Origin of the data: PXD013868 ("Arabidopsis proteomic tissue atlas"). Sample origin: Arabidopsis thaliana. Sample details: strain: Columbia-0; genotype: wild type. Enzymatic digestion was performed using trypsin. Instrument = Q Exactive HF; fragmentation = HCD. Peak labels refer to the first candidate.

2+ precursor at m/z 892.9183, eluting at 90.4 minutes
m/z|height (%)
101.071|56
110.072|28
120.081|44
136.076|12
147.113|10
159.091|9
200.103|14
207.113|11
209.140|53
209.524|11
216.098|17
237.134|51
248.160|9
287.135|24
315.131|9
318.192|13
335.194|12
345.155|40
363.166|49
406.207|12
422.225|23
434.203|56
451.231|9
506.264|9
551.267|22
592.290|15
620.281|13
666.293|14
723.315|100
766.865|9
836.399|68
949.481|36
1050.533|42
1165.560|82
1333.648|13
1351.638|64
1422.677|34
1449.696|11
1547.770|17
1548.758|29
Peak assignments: 101.071 [imm(Q)], 120.081 [imm(F)], 147.113 [y1+], 159.091 [imm(W)], 200.103 [int. QA], 207.113 [a2+], 216.098 [int. SQ], 248.160 [y2+], 287.135 [int. SQA], 335.194 [y3+], 345.155 [b3-H2O+], 363.166 [b3+], 406.207 [a4+], 422.225 [y4+], 434.203 [b4+], 551.267 [y5+], 592.290 [a5+], 620.281 [b5+], 666.293 [y6+], 723.315 [y7+], 766.865 [y14-H2O++], 836.399 [y8+], 949.481 [y9+], 1050.533 [y10+], 1165.560 [y11+], 1351.638 [y12+], 1422.677 [y13+]
Possible identities:
* FSQAWDTLLGDESSTK (confidence 0.99)
Modified residues: none
Formula: C78H117N19O29
Precursor mass error: -2.5 ppm
Explained intensity: 77%
Backbone bonds with an ion: 13 of 15
Neutral mass: 1783.822 Da
Order not fixed by the main ion series: F1-Q3